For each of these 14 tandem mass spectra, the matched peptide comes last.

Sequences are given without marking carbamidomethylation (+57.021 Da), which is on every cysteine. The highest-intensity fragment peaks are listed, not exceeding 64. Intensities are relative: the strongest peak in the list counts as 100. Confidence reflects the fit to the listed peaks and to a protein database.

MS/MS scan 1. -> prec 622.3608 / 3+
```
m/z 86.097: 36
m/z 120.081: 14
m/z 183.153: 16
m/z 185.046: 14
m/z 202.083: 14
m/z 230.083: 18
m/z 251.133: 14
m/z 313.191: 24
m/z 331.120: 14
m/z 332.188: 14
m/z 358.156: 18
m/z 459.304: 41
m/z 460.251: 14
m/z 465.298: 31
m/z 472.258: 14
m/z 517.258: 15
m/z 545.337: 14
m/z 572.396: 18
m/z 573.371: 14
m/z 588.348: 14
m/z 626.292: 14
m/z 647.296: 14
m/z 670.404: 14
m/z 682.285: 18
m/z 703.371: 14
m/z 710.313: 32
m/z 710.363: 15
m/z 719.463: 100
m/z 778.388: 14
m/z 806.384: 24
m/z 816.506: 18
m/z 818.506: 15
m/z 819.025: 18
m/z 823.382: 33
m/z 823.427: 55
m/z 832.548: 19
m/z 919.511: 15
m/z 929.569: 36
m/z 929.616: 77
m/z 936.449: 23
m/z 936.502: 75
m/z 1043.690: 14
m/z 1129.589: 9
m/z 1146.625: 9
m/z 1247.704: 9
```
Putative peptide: DNTIEHLLPLFLAQLK, highly likely
Assignments: {"Imm-L/I": 86.097, "Imm-F": 120.081, "a2": 202.083, "internal LAQ": 313.191, "b3": 331.120, "y8 2+": 465.298, "b6": 710.313, "b7-NH3": 806.384, "y14 2+": 818.506, "b7": 823.382, "y8": 929.569, "b10-NH3": 1129.589, "b10": 1146.625}

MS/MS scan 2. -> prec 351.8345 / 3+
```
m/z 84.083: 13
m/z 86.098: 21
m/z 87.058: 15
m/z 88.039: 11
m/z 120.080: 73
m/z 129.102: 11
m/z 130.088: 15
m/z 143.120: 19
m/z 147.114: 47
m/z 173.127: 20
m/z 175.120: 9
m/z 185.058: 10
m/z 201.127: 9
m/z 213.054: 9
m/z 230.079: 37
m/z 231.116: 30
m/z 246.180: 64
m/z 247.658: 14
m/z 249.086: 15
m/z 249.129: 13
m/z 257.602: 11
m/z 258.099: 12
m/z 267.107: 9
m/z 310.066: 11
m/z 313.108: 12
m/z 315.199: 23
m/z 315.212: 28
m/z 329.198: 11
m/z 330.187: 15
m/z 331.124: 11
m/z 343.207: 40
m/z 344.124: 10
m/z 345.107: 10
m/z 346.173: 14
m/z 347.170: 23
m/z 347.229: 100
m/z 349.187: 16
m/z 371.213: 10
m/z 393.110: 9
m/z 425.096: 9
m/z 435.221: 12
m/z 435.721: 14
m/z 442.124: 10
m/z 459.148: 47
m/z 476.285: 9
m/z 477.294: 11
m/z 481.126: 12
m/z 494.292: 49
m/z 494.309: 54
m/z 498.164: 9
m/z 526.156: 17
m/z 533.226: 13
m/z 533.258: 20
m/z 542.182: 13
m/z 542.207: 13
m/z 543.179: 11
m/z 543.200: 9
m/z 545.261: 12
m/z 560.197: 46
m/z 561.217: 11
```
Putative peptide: NDNDTFTVK, almost certain
Assignments: {"Imm-D": 88.039, "Imm-F": 120.080, "y1-H2O": 129.102, "y1-NH3": 130.088, "y1": 147.114, "b2-NH3": 213.054, "b2": 230.079, "y2": 246.180, "internal NDT": 331.124, "b3": 344.124, "internal DND": 345.107, "y6-NH3 2+": 347.170, "y3": 347.229, "b4-NH3": 442.124, "b4": 459.148, "y4-H2O": 476.285, "y4": 494.292, "b5-H2O": 542.182, "b5-NH3": 543.179, "b5": 560.197}

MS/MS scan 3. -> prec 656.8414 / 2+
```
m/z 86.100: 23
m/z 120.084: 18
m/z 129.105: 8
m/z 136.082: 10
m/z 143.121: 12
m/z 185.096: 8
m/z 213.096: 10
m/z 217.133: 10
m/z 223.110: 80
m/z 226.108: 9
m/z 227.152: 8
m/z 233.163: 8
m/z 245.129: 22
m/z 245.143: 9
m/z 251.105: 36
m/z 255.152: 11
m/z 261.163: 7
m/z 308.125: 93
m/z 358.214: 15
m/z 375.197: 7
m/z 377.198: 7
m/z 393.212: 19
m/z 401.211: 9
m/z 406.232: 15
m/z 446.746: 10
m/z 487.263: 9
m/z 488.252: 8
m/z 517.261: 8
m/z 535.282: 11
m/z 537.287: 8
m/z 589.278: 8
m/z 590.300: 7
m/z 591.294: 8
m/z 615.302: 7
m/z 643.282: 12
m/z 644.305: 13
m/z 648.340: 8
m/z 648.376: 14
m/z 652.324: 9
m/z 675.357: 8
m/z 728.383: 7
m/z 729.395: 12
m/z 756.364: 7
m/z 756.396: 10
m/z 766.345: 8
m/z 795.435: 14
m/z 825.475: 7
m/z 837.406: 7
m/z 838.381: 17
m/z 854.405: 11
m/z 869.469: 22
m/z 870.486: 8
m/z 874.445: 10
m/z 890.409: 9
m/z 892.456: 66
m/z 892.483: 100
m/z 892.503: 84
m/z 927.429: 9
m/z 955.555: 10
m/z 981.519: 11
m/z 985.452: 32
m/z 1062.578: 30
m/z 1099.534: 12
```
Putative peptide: SYGIPFIETSAK, almost certain
Assignments: {"Imm-F": 120.084, "y1-H2O": 129.105, "a2": 223.110, "b2": 251.105, "b3": 308.125, "internal IPF": 358.214, "y4": 406.232, "y8 2+": 446.746, "y5-H2O": 517.261, "y5": 535.282, "prec-NH3 2+": 648.340, "y7": 795.435, "y8": 892.483, "y10": 1062.578}

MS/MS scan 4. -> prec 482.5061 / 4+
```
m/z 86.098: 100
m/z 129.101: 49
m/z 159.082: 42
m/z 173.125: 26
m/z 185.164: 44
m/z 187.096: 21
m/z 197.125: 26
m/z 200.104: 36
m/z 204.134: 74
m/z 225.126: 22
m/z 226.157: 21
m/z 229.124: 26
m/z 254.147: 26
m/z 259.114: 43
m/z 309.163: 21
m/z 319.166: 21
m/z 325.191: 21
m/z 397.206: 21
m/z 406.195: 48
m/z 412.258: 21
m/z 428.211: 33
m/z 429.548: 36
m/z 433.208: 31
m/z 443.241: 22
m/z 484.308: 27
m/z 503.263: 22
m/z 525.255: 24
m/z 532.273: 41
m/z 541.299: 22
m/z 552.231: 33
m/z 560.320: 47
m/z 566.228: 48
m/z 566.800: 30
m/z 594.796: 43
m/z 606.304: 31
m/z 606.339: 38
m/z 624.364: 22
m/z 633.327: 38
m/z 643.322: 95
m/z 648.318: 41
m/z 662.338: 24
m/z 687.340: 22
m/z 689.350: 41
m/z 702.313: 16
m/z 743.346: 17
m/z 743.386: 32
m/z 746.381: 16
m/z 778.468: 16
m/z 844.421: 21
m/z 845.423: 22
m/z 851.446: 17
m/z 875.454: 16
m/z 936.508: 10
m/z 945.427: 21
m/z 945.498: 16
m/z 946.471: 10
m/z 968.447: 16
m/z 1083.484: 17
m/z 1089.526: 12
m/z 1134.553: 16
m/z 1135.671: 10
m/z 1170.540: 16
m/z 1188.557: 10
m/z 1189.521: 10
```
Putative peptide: GTIVLASPGWTTHSISDGK, highly likely
Assignments: {"Imm-L/I": 86.098, "y1-H2O": 129.101, "y2": 204.134, "b3-H2O": 254.147, "y3": 319.166, "y4": 406.195, "b5": 484.308, "y11 2+": 594.796, "y6": 606.304, "b7-H2O": 624.364, "y12 2+": 643.322, "y8": 844.421, "y8 iso1": 845.423, "y11-H2O": 1170.540, "y11": 1188.557}

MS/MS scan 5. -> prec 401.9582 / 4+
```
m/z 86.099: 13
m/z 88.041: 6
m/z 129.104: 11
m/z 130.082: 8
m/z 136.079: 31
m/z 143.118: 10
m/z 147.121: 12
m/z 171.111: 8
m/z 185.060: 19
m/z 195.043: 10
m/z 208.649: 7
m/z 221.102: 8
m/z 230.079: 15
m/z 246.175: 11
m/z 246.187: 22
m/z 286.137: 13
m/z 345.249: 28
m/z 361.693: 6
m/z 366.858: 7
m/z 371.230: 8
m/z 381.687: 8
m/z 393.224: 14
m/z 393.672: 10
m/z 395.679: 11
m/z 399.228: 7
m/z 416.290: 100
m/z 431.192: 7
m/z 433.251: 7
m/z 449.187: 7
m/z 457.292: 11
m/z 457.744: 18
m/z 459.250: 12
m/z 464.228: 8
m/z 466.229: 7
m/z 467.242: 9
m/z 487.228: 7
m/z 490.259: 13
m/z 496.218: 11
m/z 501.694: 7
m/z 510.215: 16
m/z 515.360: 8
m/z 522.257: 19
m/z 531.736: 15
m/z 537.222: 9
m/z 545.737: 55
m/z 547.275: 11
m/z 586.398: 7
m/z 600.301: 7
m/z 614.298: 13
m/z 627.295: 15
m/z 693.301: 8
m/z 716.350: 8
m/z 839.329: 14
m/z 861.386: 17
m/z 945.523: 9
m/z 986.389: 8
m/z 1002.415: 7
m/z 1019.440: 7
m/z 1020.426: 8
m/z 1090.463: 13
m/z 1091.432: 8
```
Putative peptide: DNPQTHYYAVAVVK, highly likely
Assignments: {"a1": 88.041, "y1-H2O": 129.104, "Imm-Y": 136.079, "y4 2+": 208.649, "b2": 230.079, "y2": 246.187, "y3": 345.249, "y4": 416.290, "y12 3+": 459.250, "internal PQTH": 464.228, "b8 2+": 510.215, "y5": 515.360, "b9-NH3 2+": 537.222, "b9 2+": 545.737, "y6": 586.398, "internal PQTHY": 627.295, "b6": 693.301, "b7-NH3": 839.329, "b8-NH3": 1002.415, "b8": 1019.440, "b9": 1090.463}

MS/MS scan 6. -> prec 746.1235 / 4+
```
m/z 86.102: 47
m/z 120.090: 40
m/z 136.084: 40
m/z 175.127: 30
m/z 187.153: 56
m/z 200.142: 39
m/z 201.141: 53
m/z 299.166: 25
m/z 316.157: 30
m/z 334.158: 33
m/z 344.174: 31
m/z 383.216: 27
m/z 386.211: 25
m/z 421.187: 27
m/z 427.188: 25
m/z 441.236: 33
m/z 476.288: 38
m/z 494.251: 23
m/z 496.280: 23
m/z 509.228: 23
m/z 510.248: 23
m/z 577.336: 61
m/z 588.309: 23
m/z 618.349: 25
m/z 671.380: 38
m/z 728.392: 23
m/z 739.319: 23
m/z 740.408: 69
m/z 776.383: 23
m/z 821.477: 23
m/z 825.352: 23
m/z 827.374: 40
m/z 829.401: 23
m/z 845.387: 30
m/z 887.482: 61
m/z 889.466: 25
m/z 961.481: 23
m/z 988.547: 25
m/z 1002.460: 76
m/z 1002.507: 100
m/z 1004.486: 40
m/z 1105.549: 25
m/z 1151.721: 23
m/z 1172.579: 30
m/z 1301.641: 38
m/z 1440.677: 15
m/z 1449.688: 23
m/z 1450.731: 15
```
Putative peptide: TLSSSTQASLEIDSLFEGIDFYTSITR, highly likely
Assignments: {"y4": 476.288, "y5": 577.336, "y6": 740.408, "b8": 776.383, "b9-H2O": 845.387, "y7": 887.482, "y8": 1002.507, "b11": 1105.549, "y10": 1172.579, "y11": 1301.641}

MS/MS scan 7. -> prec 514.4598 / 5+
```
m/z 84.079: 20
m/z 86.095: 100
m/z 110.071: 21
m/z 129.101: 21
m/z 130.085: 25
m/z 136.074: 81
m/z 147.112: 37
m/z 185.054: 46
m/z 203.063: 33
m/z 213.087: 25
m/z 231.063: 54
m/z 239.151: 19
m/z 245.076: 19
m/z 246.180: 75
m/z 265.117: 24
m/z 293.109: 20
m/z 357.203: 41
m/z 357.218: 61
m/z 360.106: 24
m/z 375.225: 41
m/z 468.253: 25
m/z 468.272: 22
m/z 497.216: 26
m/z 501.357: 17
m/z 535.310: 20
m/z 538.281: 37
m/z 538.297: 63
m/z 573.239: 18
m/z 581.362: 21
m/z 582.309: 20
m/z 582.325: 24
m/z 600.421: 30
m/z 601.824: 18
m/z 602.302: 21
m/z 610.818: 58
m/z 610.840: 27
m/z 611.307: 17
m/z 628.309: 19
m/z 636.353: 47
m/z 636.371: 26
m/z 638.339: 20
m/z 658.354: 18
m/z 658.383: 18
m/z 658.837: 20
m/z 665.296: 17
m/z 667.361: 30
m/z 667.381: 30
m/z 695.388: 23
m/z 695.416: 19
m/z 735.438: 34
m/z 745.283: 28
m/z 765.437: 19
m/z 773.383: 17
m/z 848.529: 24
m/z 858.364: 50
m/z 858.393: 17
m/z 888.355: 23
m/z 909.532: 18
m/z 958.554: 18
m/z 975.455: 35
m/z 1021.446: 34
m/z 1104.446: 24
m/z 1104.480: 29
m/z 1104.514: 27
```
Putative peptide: DDEFTHLYTLIVRPDNTYEVK, almost certain
Assignments: {"Imm-L/I": 86.095, "Imm-H": 110.071, "y1-H2O": 129.101, "y1-NH3": 130.085, "Imm-Y": 136.074, "y1": 147.112, "a2": 203.063, "internal PD": 213.087, "b2": 231.063, "internal DE": 245.076, "y2": 246.180, "internal YT": 265.117, "y3-H2O": 357.218, "b3": 360.106, "y3": 375.225, "y4": 538.281, "y10-NH3 2+": 602.302, "y10 2+": 610.818, "y11-H2O 2+": 658.354, "y11-NH3 2+": 658.837, "y11 2+": 667.361, "b6": 745.283, "b7": 858.364, "b8": 1021.446}

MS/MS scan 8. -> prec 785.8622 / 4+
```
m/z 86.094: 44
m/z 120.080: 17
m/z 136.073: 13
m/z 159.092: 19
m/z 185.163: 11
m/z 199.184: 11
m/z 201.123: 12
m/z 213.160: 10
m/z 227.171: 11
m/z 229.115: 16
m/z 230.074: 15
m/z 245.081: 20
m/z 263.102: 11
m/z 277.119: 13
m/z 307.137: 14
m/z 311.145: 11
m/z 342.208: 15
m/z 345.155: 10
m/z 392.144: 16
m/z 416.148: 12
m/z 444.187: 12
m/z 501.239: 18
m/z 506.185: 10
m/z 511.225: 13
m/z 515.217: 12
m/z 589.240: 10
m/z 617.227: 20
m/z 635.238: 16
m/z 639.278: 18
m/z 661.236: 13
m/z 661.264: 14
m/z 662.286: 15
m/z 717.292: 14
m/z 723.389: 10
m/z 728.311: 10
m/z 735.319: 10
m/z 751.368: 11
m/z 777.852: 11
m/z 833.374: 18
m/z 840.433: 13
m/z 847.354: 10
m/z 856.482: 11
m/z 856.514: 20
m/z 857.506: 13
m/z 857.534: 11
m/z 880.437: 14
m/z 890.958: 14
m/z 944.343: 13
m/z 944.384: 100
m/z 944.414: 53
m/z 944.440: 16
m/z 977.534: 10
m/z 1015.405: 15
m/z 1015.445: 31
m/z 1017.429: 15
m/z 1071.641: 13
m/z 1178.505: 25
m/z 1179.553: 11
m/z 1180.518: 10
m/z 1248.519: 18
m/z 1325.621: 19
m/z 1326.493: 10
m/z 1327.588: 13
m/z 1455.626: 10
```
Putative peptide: ENFDEVVNDADIILVEFYAPWCGHCK, highly likely
Assignments: {"Imm-L/I": 86.094, "Imm-F": 120.080, "Imm-Y": 136.073, "Imm-W": 159.092, "internal DII": 342.208, "internal NDAD": 416.148, "b4": 506.185, "internal EFYA": 511.225, "b5-H2O": 617.227, "b5": 635.238, "y5": 661.264, "b6-NH3": 717.292, "b7": 833.374, "y6": 847.354, "y7": 944.384, "y8": 1015.405, "y9": 1178.505, "b11": 1248.519}

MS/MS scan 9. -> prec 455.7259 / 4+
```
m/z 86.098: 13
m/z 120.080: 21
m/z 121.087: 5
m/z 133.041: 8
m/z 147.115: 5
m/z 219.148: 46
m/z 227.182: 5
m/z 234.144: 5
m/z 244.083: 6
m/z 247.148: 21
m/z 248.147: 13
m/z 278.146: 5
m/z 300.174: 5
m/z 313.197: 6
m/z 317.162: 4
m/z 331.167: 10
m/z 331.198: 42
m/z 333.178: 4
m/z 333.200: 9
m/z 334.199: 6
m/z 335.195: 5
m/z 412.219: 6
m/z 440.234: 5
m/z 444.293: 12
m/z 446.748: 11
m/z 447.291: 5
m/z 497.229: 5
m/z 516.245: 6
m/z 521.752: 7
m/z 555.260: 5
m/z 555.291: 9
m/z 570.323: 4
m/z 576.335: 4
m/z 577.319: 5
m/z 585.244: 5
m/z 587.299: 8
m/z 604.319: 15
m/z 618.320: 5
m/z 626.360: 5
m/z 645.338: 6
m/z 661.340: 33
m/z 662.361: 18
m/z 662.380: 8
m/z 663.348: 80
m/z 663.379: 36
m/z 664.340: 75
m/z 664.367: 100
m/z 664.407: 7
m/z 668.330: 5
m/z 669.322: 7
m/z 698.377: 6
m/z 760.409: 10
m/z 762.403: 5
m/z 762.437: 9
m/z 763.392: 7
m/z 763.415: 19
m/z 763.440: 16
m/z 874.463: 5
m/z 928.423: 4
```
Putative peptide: NETLGGTCLNVGCIPSK, highly likely
Assignments: {"Imm-L/I": 86.098, "y1": 147.115, "y2": 234.144, "y6 2+": 331.167, "y3": 331.198, "y4": 444.293, "b5-H2O": 497.229, "y5-NH3": 587.299, "y5": 604.319, "y6": 661.340, "y7": 760.409, "y8": 874.463, "b9-H2O": 928.423}

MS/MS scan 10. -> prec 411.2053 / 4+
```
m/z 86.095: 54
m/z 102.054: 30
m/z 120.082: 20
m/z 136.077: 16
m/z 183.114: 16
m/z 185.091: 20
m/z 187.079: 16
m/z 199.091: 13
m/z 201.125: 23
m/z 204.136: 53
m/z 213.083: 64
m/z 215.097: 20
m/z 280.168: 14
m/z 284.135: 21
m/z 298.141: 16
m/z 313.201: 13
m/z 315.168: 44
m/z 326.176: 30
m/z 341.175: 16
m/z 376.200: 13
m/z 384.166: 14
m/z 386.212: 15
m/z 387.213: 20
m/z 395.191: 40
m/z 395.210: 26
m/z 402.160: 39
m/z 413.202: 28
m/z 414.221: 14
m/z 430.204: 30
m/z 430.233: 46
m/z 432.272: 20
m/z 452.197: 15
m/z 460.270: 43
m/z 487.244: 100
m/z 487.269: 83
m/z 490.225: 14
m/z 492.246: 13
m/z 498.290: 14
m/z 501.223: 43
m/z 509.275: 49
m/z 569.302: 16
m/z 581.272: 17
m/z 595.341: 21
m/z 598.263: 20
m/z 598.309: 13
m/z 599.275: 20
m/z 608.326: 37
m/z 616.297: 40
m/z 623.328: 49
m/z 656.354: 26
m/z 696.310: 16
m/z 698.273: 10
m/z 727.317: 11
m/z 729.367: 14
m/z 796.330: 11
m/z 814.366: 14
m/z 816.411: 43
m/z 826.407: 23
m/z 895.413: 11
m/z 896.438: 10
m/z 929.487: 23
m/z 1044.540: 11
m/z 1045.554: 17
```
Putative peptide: VDTNAPDLSLEGPEGK, almost certain
Assignments: {"Imm-L/I": 86.095, "y2": 204.136, "b3-H2O": 298.141, "y3-H2O": 315.168, "y4-NH3": 413.202, "y4": 430.233, "y5": 487.244, "b5": 501.223, "y6-NH3": 599.275, "y6": 616.297, "y7": 729.367, "y8": 816.411, "b8": 826.407, "b9-H2O": 895.413, "y9": 929.487, "y10": 1044.540}

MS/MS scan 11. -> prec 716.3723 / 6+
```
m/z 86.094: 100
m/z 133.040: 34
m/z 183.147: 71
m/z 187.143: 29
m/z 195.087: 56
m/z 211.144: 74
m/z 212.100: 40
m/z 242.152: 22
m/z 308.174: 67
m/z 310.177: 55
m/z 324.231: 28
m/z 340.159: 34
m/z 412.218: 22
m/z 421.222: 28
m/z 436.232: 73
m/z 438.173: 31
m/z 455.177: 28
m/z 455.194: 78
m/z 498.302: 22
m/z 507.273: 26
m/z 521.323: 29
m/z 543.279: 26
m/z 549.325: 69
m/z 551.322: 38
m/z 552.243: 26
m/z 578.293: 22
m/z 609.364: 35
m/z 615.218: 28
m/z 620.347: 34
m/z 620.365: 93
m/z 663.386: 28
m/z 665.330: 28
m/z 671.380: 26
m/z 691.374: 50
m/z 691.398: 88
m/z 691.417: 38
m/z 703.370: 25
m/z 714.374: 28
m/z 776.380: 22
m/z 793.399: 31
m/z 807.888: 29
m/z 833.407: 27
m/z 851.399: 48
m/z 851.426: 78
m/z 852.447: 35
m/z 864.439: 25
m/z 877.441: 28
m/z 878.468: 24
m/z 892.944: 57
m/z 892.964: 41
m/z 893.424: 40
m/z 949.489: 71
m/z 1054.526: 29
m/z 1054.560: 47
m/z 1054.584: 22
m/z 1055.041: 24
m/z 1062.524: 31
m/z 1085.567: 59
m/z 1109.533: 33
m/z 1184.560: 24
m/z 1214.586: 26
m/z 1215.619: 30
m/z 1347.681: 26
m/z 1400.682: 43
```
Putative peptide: GHLQIAACPNQDPLQGTTGLIPLLGIDVWEHAYYLQYK, almost certain
Assignments: {"Imm-L/I": 86.094, "b2": 195.087, "internal PL": 211.144, "internal LQ": 242.152, "b3": 308.174, "y2": 310.177, "internal LIP": 324.231, "b4": 436.232, "internal PNQD": 455.194, "a5": 521.323, "y8 2+": 543.279, "b5": 549.325, "y4": 551.322, "internal PNQDP": 552.243, "internal PLLGID": 609.364, "b6": 620.347, "internal PNQDPL": 665.330, "b7": 691.398, "y17 3+": 703.370, "y5": 714.374, "y12 2+": 807.888, "b8-H2O": 833.407, "b8": 851.426, "y13 2+": 864.439, "y6": 877.441, "y14 2+": 892.944, "y15 2+": 949.489, "y17 2+": 1054.560, "b10": 1062.524, "y8": 1085.567, "y9": 1214.586, "y10": 1400.682}

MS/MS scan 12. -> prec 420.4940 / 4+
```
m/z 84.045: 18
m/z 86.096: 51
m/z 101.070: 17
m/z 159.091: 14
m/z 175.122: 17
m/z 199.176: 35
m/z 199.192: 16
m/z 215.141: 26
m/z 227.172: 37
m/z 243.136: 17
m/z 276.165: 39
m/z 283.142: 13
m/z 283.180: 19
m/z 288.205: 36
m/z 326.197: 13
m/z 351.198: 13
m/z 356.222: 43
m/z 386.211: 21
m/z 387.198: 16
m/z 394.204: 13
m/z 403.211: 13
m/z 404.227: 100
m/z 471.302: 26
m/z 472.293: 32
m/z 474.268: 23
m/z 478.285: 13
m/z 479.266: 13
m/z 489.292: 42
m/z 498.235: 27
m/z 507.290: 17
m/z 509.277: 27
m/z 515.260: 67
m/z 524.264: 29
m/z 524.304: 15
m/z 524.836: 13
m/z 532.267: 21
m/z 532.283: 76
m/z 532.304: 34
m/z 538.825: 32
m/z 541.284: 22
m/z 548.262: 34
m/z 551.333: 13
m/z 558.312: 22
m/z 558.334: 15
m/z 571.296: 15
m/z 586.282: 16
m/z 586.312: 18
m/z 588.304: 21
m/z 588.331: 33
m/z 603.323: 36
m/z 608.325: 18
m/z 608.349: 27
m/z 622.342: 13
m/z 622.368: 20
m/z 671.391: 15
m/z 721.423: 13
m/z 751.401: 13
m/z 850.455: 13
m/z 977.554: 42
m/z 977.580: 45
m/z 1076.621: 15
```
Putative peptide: LLELGPKPEVAQQTR, almost certain
Assignments: {"Imm-E-H2O": 84.045, "Imm-L/I": 86.096, "Imm-Q": 101.070, "y1": 175.122, "internal LE-CO": 215.141, "b2": 227.172, "internal LE": 243.136, "y2": 276.165, "b3": 356.222, "y3-H2O": 386.211, "y3-NH3": 387.198, "y3": 404.227, "b9 2+": 489.292, "y4-NH3": 515.260, "y4": 532.283, "b10 2+": 538.825, "y5": 603.323, "b9": 977.554, "b10": 1076.621}

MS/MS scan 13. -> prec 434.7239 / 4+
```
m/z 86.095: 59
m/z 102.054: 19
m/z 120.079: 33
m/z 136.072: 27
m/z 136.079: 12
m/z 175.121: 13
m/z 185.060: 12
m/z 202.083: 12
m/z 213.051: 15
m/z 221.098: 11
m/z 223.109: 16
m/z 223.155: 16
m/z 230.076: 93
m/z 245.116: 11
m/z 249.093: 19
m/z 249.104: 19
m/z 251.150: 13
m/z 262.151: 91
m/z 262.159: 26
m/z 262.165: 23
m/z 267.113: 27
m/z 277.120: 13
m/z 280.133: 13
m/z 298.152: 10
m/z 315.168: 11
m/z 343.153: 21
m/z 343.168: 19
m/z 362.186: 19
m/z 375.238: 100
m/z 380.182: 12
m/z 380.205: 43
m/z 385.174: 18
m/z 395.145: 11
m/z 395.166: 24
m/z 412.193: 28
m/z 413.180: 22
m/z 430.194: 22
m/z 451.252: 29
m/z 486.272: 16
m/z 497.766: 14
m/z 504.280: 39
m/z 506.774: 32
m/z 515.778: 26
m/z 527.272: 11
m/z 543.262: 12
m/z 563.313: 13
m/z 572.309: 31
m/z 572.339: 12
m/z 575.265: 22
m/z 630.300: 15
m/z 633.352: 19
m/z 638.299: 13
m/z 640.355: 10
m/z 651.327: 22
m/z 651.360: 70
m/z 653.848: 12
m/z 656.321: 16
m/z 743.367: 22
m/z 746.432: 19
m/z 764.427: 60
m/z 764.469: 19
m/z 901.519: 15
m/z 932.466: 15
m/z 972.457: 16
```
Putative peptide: DNLSYIEHIFEISR, almost certain
Assignments: {"Imm-L/I": 86.095, "Imm-F": 120.079, "y1": 175.121, "a2": 202.083, "b2-NH3": 213.051, "internal HI-CO": 223.155, "b2": 230.076, "internal HI": 251.150, "y2": 262.151, "internal FE": 277.120, "a3": 315.168, "y3": 375.238, "b4": 430.194, "y7 2+": 451.252, "y4-H2O": 486.272, "y4": 504.280, "y8-H2O 2+": 506.774, "y8 2+": 515.778, "b9 2+": 543.262, "y9-H2O 2+": 563.313, "y9 2+": 572.309, "y10 2+": 653.848, "y6-H2O": 746.432, "y6": 764.427, "b8": 972.457}

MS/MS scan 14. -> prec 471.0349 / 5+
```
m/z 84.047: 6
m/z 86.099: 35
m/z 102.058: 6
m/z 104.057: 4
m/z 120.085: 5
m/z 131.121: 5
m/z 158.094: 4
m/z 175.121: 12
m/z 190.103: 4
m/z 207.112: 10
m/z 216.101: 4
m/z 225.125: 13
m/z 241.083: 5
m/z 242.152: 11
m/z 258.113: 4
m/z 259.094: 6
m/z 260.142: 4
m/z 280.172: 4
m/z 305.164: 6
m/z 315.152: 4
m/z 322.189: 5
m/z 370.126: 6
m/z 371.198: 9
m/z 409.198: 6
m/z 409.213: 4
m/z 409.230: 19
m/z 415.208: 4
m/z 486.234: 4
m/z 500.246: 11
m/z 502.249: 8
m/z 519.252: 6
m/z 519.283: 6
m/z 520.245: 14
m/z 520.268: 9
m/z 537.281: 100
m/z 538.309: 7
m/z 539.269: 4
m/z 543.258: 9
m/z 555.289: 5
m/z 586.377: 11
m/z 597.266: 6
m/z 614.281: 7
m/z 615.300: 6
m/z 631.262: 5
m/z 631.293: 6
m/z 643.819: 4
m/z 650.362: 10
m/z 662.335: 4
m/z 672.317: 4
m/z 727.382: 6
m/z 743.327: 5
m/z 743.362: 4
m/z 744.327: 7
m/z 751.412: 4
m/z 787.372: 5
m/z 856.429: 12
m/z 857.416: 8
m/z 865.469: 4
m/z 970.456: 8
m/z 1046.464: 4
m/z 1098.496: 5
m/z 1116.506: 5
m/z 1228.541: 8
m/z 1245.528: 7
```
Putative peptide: LQEEMLQREEAENTLQSFR, almost certain
Assignments: {"Imm-L/I": 86.099, "y1-NH3": 158.094, "y1": 175.121, "internal NT": 216.101, "b2-NH3": 225.125, "internal EE-H2O": 241.083, "b2": 242.152, "internal EE": 259.094, "y4-H2O 2+": 260.142, "y2-NH3": 305.164, "y2": 322.189, "b3": 371.198, "y3": 409.213, "internal REEA": 486.234, "b4": 500.246, "y4-NH3": 520.245, "y4": 537.281, "internal QREE": 543.258, "b10 2+": 643.819, "y5": 650.362, "y6": 751.412, "y7": 865.469}

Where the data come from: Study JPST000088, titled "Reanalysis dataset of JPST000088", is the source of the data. The biological source of the sample is Homo sapiens. Digest: trypsin. The mass spectrometer was TripleTOF 5600.